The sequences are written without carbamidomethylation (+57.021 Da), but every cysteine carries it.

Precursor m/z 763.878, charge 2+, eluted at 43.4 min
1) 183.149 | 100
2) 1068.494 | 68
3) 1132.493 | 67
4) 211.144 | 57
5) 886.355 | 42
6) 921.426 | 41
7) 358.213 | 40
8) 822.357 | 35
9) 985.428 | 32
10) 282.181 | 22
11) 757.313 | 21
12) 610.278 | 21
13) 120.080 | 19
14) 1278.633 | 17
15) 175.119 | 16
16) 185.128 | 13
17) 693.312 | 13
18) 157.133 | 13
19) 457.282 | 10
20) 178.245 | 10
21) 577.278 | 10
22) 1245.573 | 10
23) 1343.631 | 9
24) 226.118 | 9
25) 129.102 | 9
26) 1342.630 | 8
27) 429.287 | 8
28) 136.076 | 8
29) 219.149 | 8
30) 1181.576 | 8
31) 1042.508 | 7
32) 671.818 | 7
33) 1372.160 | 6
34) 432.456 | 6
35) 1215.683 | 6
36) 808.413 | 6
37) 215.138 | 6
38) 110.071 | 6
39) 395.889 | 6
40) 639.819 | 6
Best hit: IAPIFVEM[Oxidation]GCFAR
Assignment confidence: 0.99
Lower-ranked matches: nothing close
Modifications: oxidation on M8
Formula: C69H107N17O18S2
Theoretical neutral mass: 1525.7421 Da
Intensity explained: 67%
Backbone bonds with an ion: 8 of 12
Precursor neutral mass: 1525.741 Da
Residues the ladder does not order: I1-A2, G9-A12
Fragment annotation: 175.12 (y1), 610.28 (y5), 757.31 (y6), 886.36 (y7), 985.43 (y8), 1132.49 (y9), 1245.57 (y10), 1342.63 (y11), 671.82 (y11(2+)), 185.13 (b2), 282.18 (b3), 693.31 (y6-CH4SO), 822.36 (y7-CH4SO), 921.43 (y8-CH4SO), 1068.49 (y9-CH4SO), 1181.58 (y10-CH4SO), 1278.63 (y11-CH4SO), 639.82 (y11-CH4SO(2+)), 157.13 (a2), 358.21 (int. PIF), 457.28 (int. PIFV), 120.08 (imm. F), 1343.63 (y11 isotope)

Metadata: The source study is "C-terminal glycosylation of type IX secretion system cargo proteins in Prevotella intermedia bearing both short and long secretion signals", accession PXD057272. Species: Prevotella intermedia ATCC 25611 = DSM 20706. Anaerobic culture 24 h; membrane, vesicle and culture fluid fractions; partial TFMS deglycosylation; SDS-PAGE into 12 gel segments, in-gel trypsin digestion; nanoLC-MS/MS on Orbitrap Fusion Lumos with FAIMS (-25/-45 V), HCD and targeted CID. Experimental condition: strain: ATCC 25611; medium: brain-heart infusion and tryptic soy broth with hemin, vitamin K and cysteine; time: 24 h growth. The digest was prepared with trypsin. Measured on Orbitrap Fusion Lumos.